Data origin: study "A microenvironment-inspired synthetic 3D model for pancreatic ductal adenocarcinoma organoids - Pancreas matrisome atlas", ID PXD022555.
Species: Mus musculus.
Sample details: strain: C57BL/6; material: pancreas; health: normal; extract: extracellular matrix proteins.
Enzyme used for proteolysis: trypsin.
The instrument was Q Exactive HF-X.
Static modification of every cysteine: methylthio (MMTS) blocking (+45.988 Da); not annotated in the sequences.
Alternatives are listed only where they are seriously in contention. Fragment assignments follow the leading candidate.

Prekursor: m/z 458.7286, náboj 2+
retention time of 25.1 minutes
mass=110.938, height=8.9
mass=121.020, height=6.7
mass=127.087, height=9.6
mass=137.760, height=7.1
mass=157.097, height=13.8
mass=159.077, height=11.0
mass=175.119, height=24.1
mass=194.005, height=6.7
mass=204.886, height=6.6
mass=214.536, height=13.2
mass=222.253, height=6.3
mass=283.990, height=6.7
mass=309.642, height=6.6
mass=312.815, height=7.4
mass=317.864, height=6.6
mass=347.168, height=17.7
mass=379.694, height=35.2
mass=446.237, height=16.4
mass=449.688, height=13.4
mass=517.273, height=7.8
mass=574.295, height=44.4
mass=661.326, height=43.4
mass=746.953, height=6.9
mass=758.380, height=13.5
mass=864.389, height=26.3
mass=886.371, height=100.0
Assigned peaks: {"y6": 574.30, "y7": 661.33, "y8^2+": 379.69, "y1": 175.12, "y3": 347.17, "y4": 446.24, "int(VG)": 157.10, "y8": 758.38, "b2": 159.08, "y5": 517.27}
Sequence: TGPSGAVGDR
Match confidence: 0.99
PTMs: none
Monoisotopic mass: 915.4410 Da
Precursor mass error: +1.8 ppm
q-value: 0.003
From protein: Collagen alpha-2(IV) chain (Col4a2, P08122)
Residues: 1353-1362
Observed mass: 915.443 Da
Peptide ends: one end was not made by the enzyme
Order not fixed by the main ion series: T1-G2, G8-D9